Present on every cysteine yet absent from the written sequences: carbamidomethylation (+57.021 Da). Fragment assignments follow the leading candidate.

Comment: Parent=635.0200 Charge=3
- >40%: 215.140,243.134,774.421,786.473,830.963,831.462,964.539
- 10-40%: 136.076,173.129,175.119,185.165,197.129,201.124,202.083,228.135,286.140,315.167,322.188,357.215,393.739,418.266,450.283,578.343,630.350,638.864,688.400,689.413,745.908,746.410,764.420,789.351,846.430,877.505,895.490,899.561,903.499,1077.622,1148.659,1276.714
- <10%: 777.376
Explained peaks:
175.119 y1
322.188 y2
450.283 y3
578.343 y4
764.420 y5
877.505 y6
964.539 y7
1077.622 y8
1148.659 y9
1276.714 y10
638.864 y10^2
688.400 y11^2
745.908 y12^2
774.421 y13^2
830.963 y14^2
895.490 y15^2
243.134 b2
630.350 y10-NH3^2
215.140 a2
173.129 internal LS-CO
201.124 internal LS
228.135 internal VQ
286.140 internal LGD
746.410 y12^2 iso1
831.462 y14^2 iso1
Peptide call: LELGDVQALSLWQKFR
Reliability: 99%
Modifications: none; Formula: C88H139N23O24; Mass error: +1.0 ppm; Organism: Homo sapiens; Observed mass: 1902.038 Da; Residues whose order the peaks leave open: none

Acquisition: Sample organism: Homo sapiens. The digestion used trypsin. Fragmentation | HCD.